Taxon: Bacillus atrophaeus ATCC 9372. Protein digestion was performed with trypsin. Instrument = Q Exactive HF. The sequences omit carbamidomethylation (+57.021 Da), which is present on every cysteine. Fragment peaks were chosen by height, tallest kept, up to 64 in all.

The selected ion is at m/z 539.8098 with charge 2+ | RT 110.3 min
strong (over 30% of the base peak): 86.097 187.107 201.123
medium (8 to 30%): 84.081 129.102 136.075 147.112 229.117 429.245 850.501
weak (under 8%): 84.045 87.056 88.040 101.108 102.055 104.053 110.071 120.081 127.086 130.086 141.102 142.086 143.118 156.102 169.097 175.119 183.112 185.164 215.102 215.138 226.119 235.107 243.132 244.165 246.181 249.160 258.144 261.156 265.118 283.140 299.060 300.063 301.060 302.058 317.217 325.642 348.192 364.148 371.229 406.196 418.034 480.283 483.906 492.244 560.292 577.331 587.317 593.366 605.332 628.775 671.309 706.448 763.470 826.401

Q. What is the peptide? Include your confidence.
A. {"DISGLLYAVK": 0.99}

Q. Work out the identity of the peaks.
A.
* 84.081 = immonium K-NH3
* 86.097 = immonium L/I
* 88.040 = a1
* 101.108 = immonium K
* 129.102 = y1-H2O
* 130.086 = y1-NH3
* 136.075 = immonium Y
* 147.112 = y1
* 201.123 = a2
* 229.117 = b2
* 235.107 = YA internal
* 246.181 = y2
* 258.144 = ISG internal
* 317.217 = y3
* 348.192 = LYA internal
* 371.229 = ISGL internal
* 480.283 = y4
* 593.366 = y5
* 706.448 = y6
* 763.470 = y7
* 850.501 = y8

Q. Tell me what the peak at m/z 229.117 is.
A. m/z: 229.117 | Ion: b2 | Description: the first 2 residues (DI), charge 1+

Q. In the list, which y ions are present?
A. y1, y2, y3, y4, y5, y6, y7 and y8.